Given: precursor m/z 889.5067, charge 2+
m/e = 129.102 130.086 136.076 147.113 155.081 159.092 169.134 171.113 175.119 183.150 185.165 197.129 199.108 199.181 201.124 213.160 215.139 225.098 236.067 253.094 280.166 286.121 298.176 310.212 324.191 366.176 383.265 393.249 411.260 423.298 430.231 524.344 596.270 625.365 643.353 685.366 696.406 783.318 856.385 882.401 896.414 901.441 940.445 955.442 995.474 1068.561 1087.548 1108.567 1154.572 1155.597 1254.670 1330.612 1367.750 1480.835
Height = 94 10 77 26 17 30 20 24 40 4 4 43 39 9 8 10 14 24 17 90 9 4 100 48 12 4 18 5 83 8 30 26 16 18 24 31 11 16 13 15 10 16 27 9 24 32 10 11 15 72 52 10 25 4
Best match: TPVLIVSSADVAHDILK
Assignment confidence: 99%
PTMs: none
Theoretical neutral mass: 1776.9985 Da
Precursor error: +0.2 ppm
Matched intensity: 50%
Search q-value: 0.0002
Order not shown by the fragments: T1-P2, S8-V11, H13-L16
Peak assignments:
y1-H2O	129.102
y1-NH3	130.086
y1	147.113
a2	171.113
b2	199.108
b3-H2O	280.166
b3	298.176
PVL internal	310.212
HDI internal	366.176
a4	383.265
b4-H2O	393.249
b4	411.260
PVLI internal	423.298
b5	524.344
y5	625.365
y6	696.406
y10	1068.561
y11	1155.597
y12	1254.670
y13	1367.750
y14	1480.835

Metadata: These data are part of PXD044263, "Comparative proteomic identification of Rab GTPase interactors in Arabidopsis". Species sampled: Arabidopsis thaliana. Recorded for this sample: strain: Col-0; material: roots; treatment: naphthyl acetic acid; dose: 5 µM; time: 3 days after treatment (17 days growth); medium: 0.3x Murashige and Skoog, 1% sucrose, liquid; extract: anti-GFP co-immunoprecipitation of crosslinked microsomes. The protein sample was treated with trypsin for digestion. Instrument for these spectra: Q Exactive.